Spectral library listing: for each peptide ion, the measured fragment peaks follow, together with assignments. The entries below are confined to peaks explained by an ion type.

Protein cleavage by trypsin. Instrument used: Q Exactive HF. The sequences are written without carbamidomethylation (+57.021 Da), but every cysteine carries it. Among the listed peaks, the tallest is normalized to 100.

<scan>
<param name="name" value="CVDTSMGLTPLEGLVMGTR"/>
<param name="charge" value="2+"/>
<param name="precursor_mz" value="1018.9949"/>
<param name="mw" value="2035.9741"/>
<mzs>175.119 197.128 215.138 217.081 232.111 260.106 272.160 286.102 304.113 316.152 333.187 340.185 375.132 397.206 447.201 464.228 476.177 545.198 563.207 563.296 609.358 733.400 751.275 862.440 1055.562 1072.578 1155.609 1173.627 1286.711 1325.715 1343.732 1474.769 1543.797 1561.807 1662.856 1777.881</mzs>
<intensities>11.5 2.3 2.8 5.9 47.3 20.1 2.6 6.0 2.4 2.8 7.9 2.9 23.4 2.2 2.3 12.5 6.4 7.0 3.0 8.8 3.1 25.1 2.4 8.7 4.0 100.0 2.2 44.4 13.6 3.1 50.3 21.0 2.2 15.1 7.7 11.0</intensities>
<ion>"y1" "int. LT-H2O" "int. LT" "int. DT" "a2" "b2" "int. GLT" "int. DTS-H2O" "int. DTS" "int. VDT" "y3" "int. PLE" "b3" "int. PLEG" "y4-NH3" "y4" "b4" "b5-H2O" "b5" "y5" "int. PLEGLV" "y7" "b7" "y8" "y10-NH3" "y10" "y11-H2O" "y11" "y12" "y13-H2O" "y13" "y14" "y15-H2O" "y15" "y16" "y17"</ion>
</scan>
Confidence: confident

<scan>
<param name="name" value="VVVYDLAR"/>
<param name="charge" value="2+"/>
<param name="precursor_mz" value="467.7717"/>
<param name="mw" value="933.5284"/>
<mzs>72.081 86.097 88.040 136.076 157.133 158.092 171.149 175.119 185.128 199.144 201.123 229.120 235.144 246.155 263.139 300.156 359.239 378.167 474.266 637.329 736.398 835.468</mzs>
<intensities>100.0 48.1 2.1 16.2 4.1 3.1 52.1 17.5 2.6 24.2 10.5 4.2 4.1 1.8 1.9 1.8 15.8 4.2 8.8 13.8 21.3 2.5</intensities>
<ion>"Imm-V" "Imm-L/I" "Imm-D" "Imm-Y" "int. LA-CO" "y1-NH3" "a2" "y1" "int. LA" "b2" "int. DL-CO" "int. DL" "int. VY-CO" "y2" "int. VY" "int. DLA" "y3" "int. VYD" "y4" "y5" "y6" "y7"</ion>
</scan>
Confidence: confident